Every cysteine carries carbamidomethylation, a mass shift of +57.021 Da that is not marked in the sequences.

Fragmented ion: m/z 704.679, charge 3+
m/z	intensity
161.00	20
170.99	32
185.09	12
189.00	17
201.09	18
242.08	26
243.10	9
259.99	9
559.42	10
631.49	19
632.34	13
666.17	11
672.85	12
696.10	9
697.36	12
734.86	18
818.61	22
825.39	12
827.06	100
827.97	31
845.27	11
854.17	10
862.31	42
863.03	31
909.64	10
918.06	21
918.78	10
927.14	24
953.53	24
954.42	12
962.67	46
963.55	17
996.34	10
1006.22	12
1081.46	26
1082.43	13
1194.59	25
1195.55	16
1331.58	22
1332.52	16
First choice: TSAEAPSHHLQQQQQQQR[+10.0083]
Estimated probability: 99%
Modifications: a heavy SILAC label on R18
Explained intensity: 69%
Bonds covered: 12 of 17
Source protein: TBC1 domain family member 5 (TBC1D5, Q92609)
Taxon: Homo sapiens
Precursor neutral mass: 2111.015 Da
Order not shown by the fragments: P6-S7
Annotation:
161.00	20	a2
170.99	32	b2-H2O
185.09	12	y1
189.00	17	b2
201.09	18	none
242.08	26	b3-H2O
243.10	9	none
259.99	9	b3
559.42	10	none
631.49	19	none
632.34	13	none
666.17	11	y10^2
672.85	12	none
696.10	9	none
697.36	12	y5
734.86	18	y11^2
818.61	22	none
825.39	12	y6
827.06	100	y13^2
827.97	31	none
845.27	11	none
854.17	10	none
862.31	42	y14^2
863.03	31	none
909.64	10	none
918.06	21	y15-H2O^2
918.78	10	none
927.14	24	y15^2
953.53	24	y7 or y16-H2O^2
954.42	12	none
962.67	46	y16^2
963.55	17	none
996.34	10	none
1006.22	12	y17^2
1081.46	26	y8
1082.43	13	y8 M+1
1194.59	25	y9
1195.55	16	y9 M+1
1331.58	22	y10
1332.52	16	y10 M+1

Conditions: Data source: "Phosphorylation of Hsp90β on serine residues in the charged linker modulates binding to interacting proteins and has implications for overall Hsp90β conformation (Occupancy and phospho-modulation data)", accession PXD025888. Biological source: Homo sapiens. Measurements were performed with Orbitrap Fusion as the instrument. The fragment scans are low resolution (about ±0.5 m/z).